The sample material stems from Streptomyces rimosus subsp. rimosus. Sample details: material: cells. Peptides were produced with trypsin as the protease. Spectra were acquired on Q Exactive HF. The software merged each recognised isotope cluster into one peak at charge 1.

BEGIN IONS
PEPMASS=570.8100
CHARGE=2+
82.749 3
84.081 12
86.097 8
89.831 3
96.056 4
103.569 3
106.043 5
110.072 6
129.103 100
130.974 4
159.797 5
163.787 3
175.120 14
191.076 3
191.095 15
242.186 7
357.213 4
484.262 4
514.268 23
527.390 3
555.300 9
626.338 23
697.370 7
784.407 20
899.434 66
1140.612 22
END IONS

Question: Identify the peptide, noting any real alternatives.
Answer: IKDSAAAATHR (99%)

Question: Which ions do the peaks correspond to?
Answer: 84.08 -> immonium K-17, 86.10 -> immonium L/I, 110.07 -> immonium H, 175.12 -> y1, 242.19 -> b2, 357.21 -> b3, 484.26 -> y4, 514.27 -> y10^2+, 555.30 -> y5, 626.34 -> y6, 697.37 -> y7, 784.41 -> y8, 899.43 -> y9, 1140.61 -> parent

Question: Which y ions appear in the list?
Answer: y1, y4, y5, y6, y7, y8, y9 and y10.

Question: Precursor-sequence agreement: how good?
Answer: Expected m/z 570.8096; deviation +0.6 ppm.

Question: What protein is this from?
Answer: DUF3618 domain-containing protein (SRIMR7_12250, A0ABY3YZL2), residues 51 to 61.

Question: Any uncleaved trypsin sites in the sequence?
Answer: Yes: after K2 (1 in all).